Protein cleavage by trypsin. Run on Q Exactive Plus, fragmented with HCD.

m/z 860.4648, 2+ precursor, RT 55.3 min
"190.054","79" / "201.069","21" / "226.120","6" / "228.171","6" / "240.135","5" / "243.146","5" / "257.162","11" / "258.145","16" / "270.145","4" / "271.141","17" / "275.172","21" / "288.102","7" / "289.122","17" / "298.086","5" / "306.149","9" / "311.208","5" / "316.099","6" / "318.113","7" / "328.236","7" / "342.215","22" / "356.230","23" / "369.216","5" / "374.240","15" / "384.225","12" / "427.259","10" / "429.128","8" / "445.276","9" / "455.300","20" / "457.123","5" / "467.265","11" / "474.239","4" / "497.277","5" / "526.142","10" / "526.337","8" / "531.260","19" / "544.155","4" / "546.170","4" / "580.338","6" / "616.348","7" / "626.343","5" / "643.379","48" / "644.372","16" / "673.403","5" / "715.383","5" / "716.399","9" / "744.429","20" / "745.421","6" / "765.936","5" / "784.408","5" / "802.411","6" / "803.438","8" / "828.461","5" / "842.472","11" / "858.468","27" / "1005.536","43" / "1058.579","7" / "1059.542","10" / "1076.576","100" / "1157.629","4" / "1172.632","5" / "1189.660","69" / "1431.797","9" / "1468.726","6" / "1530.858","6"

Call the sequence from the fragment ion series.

With m/z 860.4648 and charge 2+, the precursor has a neutral mass of 1718.915 Da.

We read the y series from the C-terminus, starting from water plus a proton (19.018):
y2 275.172: +256.154 = a mass that would fit K + Q
y3 374.240: +99.068 = V
y4 445.276: +71.036 = A
y6 643.379: +198.103 = a mass that would fit P + T
y7 744.429: +101.050 = T
y8 858.468: +114.039 = N
y9 1005.536: +147.068 = F
y10 1076.576: +71.040 = A
y11 1189.660: +113.084 = L/I
y? 1431.797: +242.137 = a mass that would fit E + L/I, or K + N
y? 1530.858: +99.061 = V
Whole peptide (MH+) minus the last y ion: 189.06 = M(+15.99) with the terminal +42.01

b-ion ladder, read starting at the N-terminus, from a single proton (1.007):
b1 190.054: +189.047 = M(+15.99) with the terminal +42.01
b2 289.122: +99.068 = V
b? 531.260: +242.138 = a mass that would fit E + L/I, or K + N
b? 715.383: +184.123 = a mass that would fit A + L/I

Result: [+42.0106]-M[+15.9949]V(242.138 Da)LAFNT(198.103 Da)AV(256.154 Da), incomplete where a mass is shown. L = Leu or Ile.

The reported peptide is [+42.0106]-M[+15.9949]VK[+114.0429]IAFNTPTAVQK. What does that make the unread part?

- K[+114.0429]: calculated 242.138, observed 242.138
- PT: calculated 198.100, observed 198.103
- QK: calculated 256.154, observed 256.154
Total: 1718.903 Da calculated, 1718.915 Da from the precursor.

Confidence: 99%
Marked peaks:
275.172	y(2)
374.240	y(3)
445.276	y(4)
643.379	y(6)
744.429	y(7)
858.468	y(8)
1005.536	y(9)
1076.576	y(10)
1189.660	y(11)
1431.797	y(12)
716.399	y(12)^2
1530.858	y(13)
765.936	y(13)^2
190.054	b(1)
289.122	b(2)
531.260	b(3)
715.383	b(5)
257.162	y(2)-H2O
258.145	y(2)-NH3
356.230	y(3)-H2O
1172.632	y(11)-NH3
467.265	b(3)-CH4SO
828.461	precursor-CH4SO^2
270.145	internal PTA
342.215	internal VK[+114.0429]
369.216	internal PTAV
455.300	internal VK[+114.0429]I
526.337	internal VK[+114.0429]IA